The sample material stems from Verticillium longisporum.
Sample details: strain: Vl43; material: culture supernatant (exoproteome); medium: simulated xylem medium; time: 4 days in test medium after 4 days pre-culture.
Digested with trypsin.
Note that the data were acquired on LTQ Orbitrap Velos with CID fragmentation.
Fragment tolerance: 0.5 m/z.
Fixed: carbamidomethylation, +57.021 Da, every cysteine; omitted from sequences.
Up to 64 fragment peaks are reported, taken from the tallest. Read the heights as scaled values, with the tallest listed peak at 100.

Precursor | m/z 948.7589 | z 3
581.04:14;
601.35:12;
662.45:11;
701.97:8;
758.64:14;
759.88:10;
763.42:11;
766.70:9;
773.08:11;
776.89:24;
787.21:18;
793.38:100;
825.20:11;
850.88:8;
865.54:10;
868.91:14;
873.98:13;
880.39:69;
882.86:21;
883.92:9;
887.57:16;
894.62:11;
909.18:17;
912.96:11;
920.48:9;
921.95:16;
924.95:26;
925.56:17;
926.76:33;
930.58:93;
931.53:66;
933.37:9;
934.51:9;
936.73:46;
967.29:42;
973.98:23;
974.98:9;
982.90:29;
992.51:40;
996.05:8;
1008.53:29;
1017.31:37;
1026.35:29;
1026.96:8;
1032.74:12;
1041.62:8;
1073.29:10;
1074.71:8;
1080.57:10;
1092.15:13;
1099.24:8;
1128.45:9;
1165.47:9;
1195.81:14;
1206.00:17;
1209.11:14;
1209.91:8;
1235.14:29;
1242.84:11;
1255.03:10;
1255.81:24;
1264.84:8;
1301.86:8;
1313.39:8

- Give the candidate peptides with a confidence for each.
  {"AIGWSFTTQNEGPEMDISSPDFVCR": "99%"}

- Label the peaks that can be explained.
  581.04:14 ?;
601.35:12 ?;
662.45:11 b6;
701.97:8 ?;
758.64:14 ?;
759.88:10 ?;
763.42:11 b7;
766.70:9 ?;
773.08:11 ?;
776.89:24 y13^2+;
787.21:18 ?;
793.38:100 y6;
825.20:11 ?;
850.88:8 ?;
865.54:10 ?;
868.91:14 ?;
873.98:13 ?;
880.39:69 y7;
882.86:21 b16^2+;
883.92:9 ?;
887.57:16 ?;
894.62:11 ?;
909.18:17 ?;
912.96:11 ?;
920.48:9 ?;
921.95:16 ?;
924.95:26 ?;
925.56:17 ?;
926.76:33 y16^2+;
930.58:93 b17-18^2+;
931.53:66 ?;
933.37:9 ?;
934.51:9 ?;
936.73:46 ?;
967.29:42 y8;
973.98:23 ?;
974.98:9 ?;
982.90:29 b18^2+;
992.51:40 b9;
996.05:8 ?;
1008.53:29 ?;
1017.31:37 b19-18^2+;
1026.35:29 ?;
1026.96:8 ?;
1032.74:12 ?;
1041.62:8 y18^2+;
1073.29:10 ?;
1074.71:8 ?;
1080.57:10 y9;
1092.15:13 y19^2+;
1099.24:8 ?;
1128.45:9 ?;
1165.47:9 y20^2+;
1195.81:14 ?;
1206.00:17 b22^2+;
1209.11:14 y21^2+;
1209.91:8 ?;
1235.14:29 ?;
1242.84:11 ?;
1255.03:10 ?;
1255.81:24 b23^2+;
1264.84:8 ?;
1301.86:8 ?;
1313.39:8 ?

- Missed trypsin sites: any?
  Missed sites: 0.